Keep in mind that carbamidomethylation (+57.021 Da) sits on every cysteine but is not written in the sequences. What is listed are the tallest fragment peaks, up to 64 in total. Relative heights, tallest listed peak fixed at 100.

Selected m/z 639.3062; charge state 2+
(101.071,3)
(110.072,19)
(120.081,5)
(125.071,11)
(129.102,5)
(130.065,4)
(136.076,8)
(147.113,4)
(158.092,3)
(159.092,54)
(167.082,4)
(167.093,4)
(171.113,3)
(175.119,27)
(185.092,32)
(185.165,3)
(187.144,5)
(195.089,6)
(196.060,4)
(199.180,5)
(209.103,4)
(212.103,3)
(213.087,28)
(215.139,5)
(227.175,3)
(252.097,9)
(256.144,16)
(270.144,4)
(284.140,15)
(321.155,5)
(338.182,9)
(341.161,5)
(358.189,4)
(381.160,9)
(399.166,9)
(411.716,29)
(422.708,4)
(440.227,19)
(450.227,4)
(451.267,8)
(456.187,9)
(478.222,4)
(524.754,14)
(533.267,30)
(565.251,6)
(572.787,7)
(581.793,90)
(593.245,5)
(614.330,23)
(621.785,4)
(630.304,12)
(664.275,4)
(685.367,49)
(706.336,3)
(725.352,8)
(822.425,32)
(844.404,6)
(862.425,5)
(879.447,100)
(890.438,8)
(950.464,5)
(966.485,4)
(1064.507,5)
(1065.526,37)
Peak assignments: 110.072 -> immonium H; 136.076 -> immonium Y; 158.092 -> y1-NH3; 159.092 -> immonium W; 167.093 -> internal GH-CO; 175.119 -> y1; 185.092 -> a2; 195.089 -> internal GH; 209.103 -> internal HA; 213.087 -> b2; 256.144 -> internal PW-CO; 284.140 -> internal PW; 321.155 -> y2-NH3; 338.182 -> y2; 341.161 -> internal PWG; 381.160 -> b3-H2O; 399.166 -> b3; 411.716 -> y6++; 440.227 -> y7++; 451.267 -> y3; 456.187 -> b4; 478.222 -> internal PWGH; 524.754 -> y8-NH3++; 533.267 -> y8++; 565.251 -> a5; 581.793 -> y9++; 593.245 -> b5; 614.330 -> y4; 630.304 -> parent-H2O++; 685.367 -> y5; 822.425 -> y6; 862.425 -> y7-NH3; 879.447 -> y7; 1065.526 -> y8
Match: DPWGHAYLYR (0.99)
Modified residues: none; Molecular formula: C61H80N16O15; Theoretical neutral mass: 1276.5989 Da; Mass error: -0.8 ppm; Intensity explained: 83%; Cleavages seen: 9 of 9; From protein: Type II secretion system core protein G (LMG27198_31880, A0A9W6GW59); Measured neutral mass: 1276.598 Da; Order not fixed by the main ion series: none

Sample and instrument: Species of origin: Methylocystis hydrogenophila. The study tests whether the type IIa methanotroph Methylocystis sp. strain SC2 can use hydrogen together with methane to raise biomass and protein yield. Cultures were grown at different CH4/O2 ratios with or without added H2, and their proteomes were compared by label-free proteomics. The sample: strain: SC2; material: cells. Digestion enzyme: trypsin. Instrument of acquisition: Q Exactive.